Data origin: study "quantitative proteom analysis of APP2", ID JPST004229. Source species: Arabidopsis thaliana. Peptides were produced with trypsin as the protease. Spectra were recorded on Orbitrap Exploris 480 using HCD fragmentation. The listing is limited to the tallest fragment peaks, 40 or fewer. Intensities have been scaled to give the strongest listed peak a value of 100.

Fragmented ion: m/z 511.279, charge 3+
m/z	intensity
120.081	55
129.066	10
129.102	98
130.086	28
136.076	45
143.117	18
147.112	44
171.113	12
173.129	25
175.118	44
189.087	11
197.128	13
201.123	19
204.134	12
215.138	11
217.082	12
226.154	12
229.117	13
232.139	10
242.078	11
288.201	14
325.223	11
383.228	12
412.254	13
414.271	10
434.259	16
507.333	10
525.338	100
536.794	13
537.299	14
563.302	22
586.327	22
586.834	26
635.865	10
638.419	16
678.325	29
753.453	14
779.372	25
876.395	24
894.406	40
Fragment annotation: 147.11 is y1 +K, 434.26 is y4 +SSI, 563.30 is y5 +E, 678.33 is y6 +D, 779.37 is y7 +T, 894.41 is y8 +D, 226.15 is b2 +KP, 325.22 is b3 +V, 412.25 is b4 +S, 525.34 is b5 +L, 638.42 is b6 +I, 753.45 is b7 +D, 129.10 is y1-H2O, 130.09 is y1-NH3, 876.40 is y8-H2O, 507.33 is b5-H2O, 173.13 is int. SL-CO, 189.09 is int. DT-CO, 197.13 is int. PV, 201.12 is int. SL, 217.08 is int. DT, 229.12 is int. ID
Putative peptide: KPVSLIDTDESSIK [high]
PTMs: none | Intensity explained: 63% | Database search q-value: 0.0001 | Observed mass: 1530.815 Da